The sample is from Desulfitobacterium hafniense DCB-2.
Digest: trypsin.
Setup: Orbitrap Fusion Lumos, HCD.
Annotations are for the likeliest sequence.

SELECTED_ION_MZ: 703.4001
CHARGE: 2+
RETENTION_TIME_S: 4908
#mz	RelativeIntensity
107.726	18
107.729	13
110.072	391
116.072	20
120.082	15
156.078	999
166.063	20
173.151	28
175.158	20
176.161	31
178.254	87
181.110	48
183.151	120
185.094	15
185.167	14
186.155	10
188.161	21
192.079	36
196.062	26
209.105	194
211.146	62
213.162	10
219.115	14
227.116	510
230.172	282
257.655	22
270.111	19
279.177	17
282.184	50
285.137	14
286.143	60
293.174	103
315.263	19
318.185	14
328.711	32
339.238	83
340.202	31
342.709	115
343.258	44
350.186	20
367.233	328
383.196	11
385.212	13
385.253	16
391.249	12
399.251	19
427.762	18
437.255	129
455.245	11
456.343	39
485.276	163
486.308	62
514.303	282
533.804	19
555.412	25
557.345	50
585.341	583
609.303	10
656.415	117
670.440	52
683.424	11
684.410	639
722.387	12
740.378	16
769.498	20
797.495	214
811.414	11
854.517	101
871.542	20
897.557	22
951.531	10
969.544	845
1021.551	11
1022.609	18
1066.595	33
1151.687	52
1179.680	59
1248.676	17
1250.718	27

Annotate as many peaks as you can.
imm H at 110.072, imm F at 120.082, y1 at 156.078, int. PI-CO at 183.151, int. VI-CO at 185.167, y2-H2O at 209.105, int. PI at 211.146, int. VI at 213.162, int. FA at 219.115, y2 at 227.116, tag ion at 230.172, int. GDP at 270.111, int. PIA at 282.184, int. IGD at 286.143, int. FAV at 318.185, a1 at 339.238, y3 at 340.202, b1 at 367.233, int. IGDP at 383.196, int. VIGD at 385.212, b5++ at 399.251, b6++ at 427.762, y4 at 437.255, b7++ at 485.276, a2 at 486.308, b2 at 514.303, b8++ at 533.804, a3 at 557.345, b3 at 585.341, y6 at 609.303, a4 at 656.415, b4 at 684.410, y7 at 722.387, a5 at 769.498, b5 at 797.495, b6 at 854.517, b7-H2O at 951.531, b7 at 969.544, y10-H2O at 1021.551, b8 at 1066.595, a9 at 1151.687, b9 at 1179.680, b10 at 1250.718

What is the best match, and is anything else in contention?
[+229.1629]-HFAVIGDPIAH - 99%

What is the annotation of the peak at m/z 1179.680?
m/z 1179.680 is assigned as b9, that is, the first 9 residues (HFAVIGDPI), charge 1+.

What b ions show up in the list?
b1, b2, b3, b4, b5, b6, b7, b8, b9 and b10.